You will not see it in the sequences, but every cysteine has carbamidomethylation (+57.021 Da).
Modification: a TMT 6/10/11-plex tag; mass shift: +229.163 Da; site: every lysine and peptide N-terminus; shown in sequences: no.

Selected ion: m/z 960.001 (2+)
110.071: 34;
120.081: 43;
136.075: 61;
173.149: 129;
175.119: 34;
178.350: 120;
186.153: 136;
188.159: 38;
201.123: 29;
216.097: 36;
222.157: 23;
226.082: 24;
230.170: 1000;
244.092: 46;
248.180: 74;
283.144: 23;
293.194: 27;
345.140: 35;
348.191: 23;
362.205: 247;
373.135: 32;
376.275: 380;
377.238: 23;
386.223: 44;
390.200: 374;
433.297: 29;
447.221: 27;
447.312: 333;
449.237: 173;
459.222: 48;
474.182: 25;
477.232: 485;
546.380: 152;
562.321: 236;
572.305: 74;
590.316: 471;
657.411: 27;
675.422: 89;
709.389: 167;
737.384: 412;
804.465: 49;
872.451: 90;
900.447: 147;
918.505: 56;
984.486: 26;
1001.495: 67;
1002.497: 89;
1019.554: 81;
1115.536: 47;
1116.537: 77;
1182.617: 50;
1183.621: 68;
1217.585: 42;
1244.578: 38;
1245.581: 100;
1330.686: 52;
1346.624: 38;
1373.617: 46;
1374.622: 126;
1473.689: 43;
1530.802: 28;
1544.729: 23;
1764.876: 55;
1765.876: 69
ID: CSLFYTNEEVAK 0.99
Mods: only the fixed ones
Elemental formula: C80[13C]8H137N17[15N]2O26S
Share of listed intensity explained: 79%
Bonds covered: 11 of 11
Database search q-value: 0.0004
Neutral mass: 1917.987 Da
Cleavage: one end was not made by the enzyme
Residues the ladder does not order: none
Annotated peaks:
- y1, 376.275
- y2, 447.312
- y3, 546.380
- y4, 675.422
- y5, 804.465
- y6, 918.505
- y7, 1019.554
- y8, 1182.617
- b1, 390.200
- b2, 477.232
- b3, 590.316
- b4, 737.384
- b5, 900.447
- b6, 1001.495
- b7, 1115.536
- b8, 1244.578
- b9, 1373.617
- y4-H2O, 657.411
- b2-H2O, 459.222
- b3-H2O, 572.305
- a1, 362.205
- a2, 449.237
- a3, 562.321
- a4, 709.389
- a5, 872.451
- int SL, 201.123
- int TN, 216.097
- int NE-H2O, 226.082
- int NE, 244.092
- int TNE, 345.140
- int SLF, 348.191
- int NEE, 373.135
- int TNEE, 474.182
- imm(F), 120.081
- imm(Y), 136.075
- intact tag, 230.170
- y8+i, 1183.621

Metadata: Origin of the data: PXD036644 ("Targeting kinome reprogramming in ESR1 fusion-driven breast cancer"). The study's record names Homo sapiens and Mus musculus. Recorded for this sample: material: patient-derived xenograft tumor; clinical group: ER-positive breast cancer; fraction: 04. Proteolytic enzyme: trypsin. Instrument: LTQ Orbitrap; fragmentation: HCD.